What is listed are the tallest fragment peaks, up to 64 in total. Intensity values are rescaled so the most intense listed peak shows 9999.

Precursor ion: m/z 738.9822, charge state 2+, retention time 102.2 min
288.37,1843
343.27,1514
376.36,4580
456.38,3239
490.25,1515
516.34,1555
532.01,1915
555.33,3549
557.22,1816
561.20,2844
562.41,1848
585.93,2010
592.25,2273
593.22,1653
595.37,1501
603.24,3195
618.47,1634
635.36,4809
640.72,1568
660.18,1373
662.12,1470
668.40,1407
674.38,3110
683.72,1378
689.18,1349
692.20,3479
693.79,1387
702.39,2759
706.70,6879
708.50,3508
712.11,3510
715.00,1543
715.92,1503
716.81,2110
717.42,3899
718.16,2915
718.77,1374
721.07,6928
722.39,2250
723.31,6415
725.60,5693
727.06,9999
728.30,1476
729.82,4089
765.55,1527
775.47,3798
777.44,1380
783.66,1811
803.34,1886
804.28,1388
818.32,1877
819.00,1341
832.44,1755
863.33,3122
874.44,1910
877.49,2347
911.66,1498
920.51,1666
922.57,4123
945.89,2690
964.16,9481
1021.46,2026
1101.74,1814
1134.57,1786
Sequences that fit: {"[TMT6plex]-LLVFTAAGVK[TMT6plex]": "very strong"}
Modifications: a TMT 6/10/11-plex tag on the N-terminus and a TMT 6/10/11-plex tag on K10
Monoisotopic mass: 1475.9481 Da
Precursor mass error: +1.2 ppm
Explained intensity: 25%
Bonds covered: 7 of 9
Species: Homo sapiens
Observed mass: 1475.950 Da
Fragment matches:
- 376.36: y_1 +K[TMT6plex]
- 603.24: y_4 +AGV
- 674.38: y_5 +A
- 775.47: y_6 +T
- 922.57: y_7 +F
- 1021.46: y_8 +V
- 1134.57: y_9 +L
- 343.27: b_1 +[TMT6plex]-L
- 456.38: b_2 +L
- 555.33: b_3 +V
- 702.39: b_4 +F
- 803.34: b_5 +T
- 874.44: b_6 +A
- 1101.74: b_9 +AGV
- 729.82: precursor-H2O²⁺

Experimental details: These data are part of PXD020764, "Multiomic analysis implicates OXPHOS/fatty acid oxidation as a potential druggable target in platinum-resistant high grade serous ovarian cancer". The biological material was derived from Homo sapiens. Paired high grade serous ovarian cancer cell lines taken from three patients before and after acquiring platinum resistance were treated with carboplatin (8 and 24 hours) or vehicle, in biological triplicate, and profiled by multiomics to find pathways linked to resistance. These runs are the acetylome of the cell lines, multiplexed as six TMT-10plex groups, each with a pooled bridge channel. Sample details: material: cells; health: high grade serous ovarian cancer; extract: acetyl-lysine peptide enrichment (acetylome); multiplexed conditions: cell line pairs (platinum-sensitive and resistant), carboplatin 8 h, 24 h or vehicle, plus bridge channel. Protein digestion was performed with trypsin. Fragment spectra were generated by CID and measured on Orbitrap Fusion. Fragment masses are of low resolution, good to about 0.5 m/z.